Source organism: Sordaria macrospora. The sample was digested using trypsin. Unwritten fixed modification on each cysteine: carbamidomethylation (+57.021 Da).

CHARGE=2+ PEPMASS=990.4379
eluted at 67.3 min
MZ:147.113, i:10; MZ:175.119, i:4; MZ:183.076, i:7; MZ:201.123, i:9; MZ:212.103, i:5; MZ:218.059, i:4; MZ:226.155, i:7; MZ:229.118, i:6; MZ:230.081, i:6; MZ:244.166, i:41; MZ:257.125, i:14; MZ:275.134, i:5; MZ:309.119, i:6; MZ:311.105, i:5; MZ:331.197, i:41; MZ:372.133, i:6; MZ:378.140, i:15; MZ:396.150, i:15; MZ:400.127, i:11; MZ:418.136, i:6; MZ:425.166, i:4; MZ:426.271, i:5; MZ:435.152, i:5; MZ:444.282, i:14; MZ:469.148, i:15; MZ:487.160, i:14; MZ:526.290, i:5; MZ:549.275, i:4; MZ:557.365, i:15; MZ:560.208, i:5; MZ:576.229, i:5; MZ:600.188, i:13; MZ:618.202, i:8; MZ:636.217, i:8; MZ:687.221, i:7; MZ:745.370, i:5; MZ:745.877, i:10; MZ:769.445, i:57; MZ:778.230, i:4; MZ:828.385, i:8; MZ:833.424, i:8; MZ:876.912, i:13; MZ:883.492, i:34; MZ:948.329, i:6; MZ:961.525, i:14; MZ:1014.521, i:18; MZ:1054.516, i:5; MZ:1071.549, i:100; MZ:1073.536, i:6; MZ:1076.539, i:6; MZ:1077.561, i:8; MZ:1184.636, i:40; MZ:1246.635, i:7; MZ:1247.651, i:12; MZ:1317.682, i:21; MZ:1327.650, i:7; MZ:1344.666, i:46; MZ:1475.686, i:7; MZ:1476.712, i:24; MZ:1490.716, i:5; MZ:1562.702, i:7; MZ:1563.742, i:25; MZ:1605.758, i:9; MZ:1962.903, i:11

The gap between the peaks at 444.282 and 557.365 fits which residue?
Delta = 113.083; match: leucine or isoleucine (L/I) (residue mass 113.084).

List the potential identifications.
1. EAGCSMCLGMNPDILSPK, probability 99%

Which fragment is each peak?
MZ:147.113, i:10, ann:y1; MZ:175.119, i:4, ann:n/a; MZ:183.076, i:7, ann:b2-H2O; MZ:201.123, i:9, ann:internal LS; MZ:212.103, i:5, ann:internal NP; MZ:218.059, i:4, ann:internal GC; MZ:226.155, i:7, ann:y2-H2O; MZ:229.118, i:6, ann:internal DI; MZ:230.081, i:6, ann:n/a; MZ:244.166, i:41, ann:y2; MZ:257.125, i:14, ann:n/a; MZ:275.134, i:5, ann:n/a; MZ:309.119, i:6, ann:n/a; MZ:311.105, i:5, ann:n/a; MZ:331.197, i:41, ann:y3; MZ:372.133, i:6, ann:n/a; MZ:378.140, i:15, ann:n/a; MZ:396.150, i:15, ann:n/a; MZ:400.127, i:11, ann:b4-H2O; MZ:418.136, i:6, ann:b4; MZ:425.166, i:4, ann:n/a; MZ:426.271, i:5, ann:y4-H2O; MZ:435.152, i:5, ann:n/a; MZ:444.282, i:14, ann:y4; MZ:469.148, i:15, ann:n/a; MZ:487.160, i:14, ann:b5-H2O; MZ:526.290, i:5, ann:internal PDILS; MZ:549.275, i:4, ann:n/a; MZ:557.365, i:15, ann:y5; MZ:560.208, i:5, ann:n/a; MZ:576.229, i:5, ann:n/a; MZ:600.188, i:13, ann:n/a; MZ:618.202, i:8, ann:b6-H2O; MZ:636.217, i:8, ann:b6; MZ:687.221, i:7, ann:n/a; MZ:745.370, i:5, ann:n/a; MZ:745.877, i:10, ann:n/a; MZ:769.445, i:57, ann:y7; MZ:778.230, i:4, ann:b7-H2O; MZ:828.385, i:8, ann:n/a; MZ:833.424, i:8, ann:n/a; MZ:876.912, i:13, ann:n/a; MZ:883.492, i:34, ann:y8; MZ:948.329, i:6, ann:b9-H2O; MZ:961.525, i:14, ann:n/a; MZ:1014.521, i:18, ann:y9; MZ:1054.516, i:5, ann:y10-NH3; MZ:1071.549, i:100, ann:y10; MZ:1073.536, i:6, ann:n/a; MZ:1076.539, i:6, ann:n/a; MZ:1077.561, i:8, ann:n/a; MZ:1184.636, i:40, ann:y11; MZ:1246.635, i:7, ann:n/a; MZ:1247.651, i:12, ann:n/a; MZ:1317.682, i:21, ann:n/a; MZ:1327.650, i:7, ann:y12-NH3; MZ:1344.666, i:46, ann:y12; MZ:1475.686, i:7, ann:y13; MZ:1476.712, i:24, ann:n/a; MZ:1490.716, i:5, ann:n/a; MZ:1562.702, i:7, ann:n/a; MZ:1563.742, i:25, ann:n/a; MZ:1605.758, i:9, ann:n/a; MZ:1962.903, i:11, ann:n/a